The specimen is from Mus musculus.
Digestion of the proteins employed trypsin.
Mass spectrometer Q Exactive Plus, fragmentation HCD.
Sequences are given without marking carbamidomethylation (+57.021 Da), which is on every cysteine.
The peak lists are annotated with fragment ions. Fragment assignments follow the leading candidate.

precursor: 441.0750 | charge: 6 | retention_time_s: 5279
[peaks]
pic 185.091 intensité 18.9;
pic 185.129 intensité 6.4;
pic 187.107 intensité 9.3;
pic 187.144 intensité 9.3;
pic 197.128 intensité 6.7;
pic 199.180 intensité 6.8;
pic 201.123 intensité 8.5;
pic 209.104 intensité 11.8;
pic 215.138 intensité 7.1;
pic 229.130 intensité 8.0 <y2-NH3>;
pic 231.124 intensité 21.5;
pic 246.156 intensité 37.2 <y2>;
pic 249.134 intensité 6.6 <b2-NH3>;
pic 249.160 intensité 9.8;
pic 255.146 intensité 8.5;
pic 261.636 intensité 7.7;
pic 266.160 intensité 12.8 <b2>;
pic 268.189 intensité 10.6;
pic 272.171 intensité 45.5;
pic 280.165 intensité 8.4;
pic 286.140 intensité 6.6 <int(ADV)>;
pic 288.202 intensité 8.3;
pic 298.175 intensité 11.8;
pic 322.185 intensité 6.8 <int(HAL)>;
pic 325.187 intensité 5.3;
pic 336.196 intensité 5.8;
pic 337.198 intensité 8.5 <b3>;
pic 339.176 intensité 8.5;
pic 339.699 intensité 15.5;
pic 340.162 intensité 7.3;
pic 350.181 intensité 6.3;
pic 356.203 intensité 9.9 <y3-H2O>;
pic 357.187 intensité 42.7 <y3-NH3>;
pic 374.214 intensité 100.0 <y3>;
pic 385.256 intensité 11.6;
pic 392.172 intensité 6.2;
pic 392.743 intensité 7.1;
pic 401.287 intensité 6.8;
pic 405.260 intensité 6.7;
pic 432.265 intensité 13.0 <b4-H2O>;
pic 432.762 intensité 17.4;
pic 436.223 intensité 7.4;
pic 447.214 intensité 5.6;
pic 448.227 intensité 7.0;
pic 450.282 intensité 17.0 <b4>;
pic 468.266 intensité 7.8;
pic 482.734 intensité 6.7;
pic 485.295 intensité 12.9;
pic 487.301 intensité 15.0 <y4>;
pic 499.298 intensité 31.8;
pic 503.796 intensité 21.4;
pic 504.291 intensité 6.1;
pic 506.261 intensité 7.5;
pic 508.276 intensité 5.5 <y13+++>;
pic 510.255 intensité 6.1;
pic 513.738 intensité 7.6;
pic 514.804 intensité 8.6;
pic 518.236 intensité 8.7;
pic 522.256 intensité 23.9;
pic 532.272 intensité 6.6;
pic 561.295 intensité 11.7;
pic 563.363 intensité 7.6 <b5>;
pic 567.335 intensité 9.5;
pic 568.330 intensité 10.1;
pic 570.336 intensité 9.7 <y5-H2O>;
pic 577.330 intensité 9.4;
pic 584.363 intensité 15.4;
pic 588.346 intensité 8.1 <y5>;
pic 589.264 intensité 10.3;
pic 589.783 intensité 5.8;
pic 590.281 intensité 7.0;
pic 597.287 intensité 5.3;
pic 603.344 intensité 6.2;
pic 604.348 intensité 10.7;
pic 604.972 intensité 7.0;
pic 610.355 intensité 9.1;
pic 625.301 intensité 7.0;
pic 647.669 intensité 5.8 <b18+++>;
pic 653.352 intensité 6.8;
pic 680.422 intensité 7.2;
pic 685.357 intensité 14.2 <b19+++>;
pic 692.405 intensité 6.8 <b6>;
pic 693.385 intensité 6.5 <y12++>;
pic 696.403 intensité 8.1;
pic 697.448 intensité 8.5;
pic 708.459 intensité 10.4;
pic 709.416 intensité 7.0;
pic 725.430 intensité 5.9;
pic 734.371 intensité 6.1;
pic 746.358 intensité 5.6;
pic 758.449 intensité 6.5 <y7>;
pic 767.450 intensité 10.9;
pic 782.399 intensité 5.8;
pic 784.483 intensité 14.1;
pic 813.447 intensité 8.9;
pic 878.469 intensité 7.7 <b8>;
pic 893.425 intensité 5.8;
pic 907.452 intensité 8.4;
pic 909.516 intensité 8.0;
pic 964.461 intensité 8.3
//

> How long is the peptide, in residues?
A total of 24 residues.

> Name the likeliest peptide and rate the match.
1. KHALLEADVAAHQDRIDGITIQAR (confidence 0.99)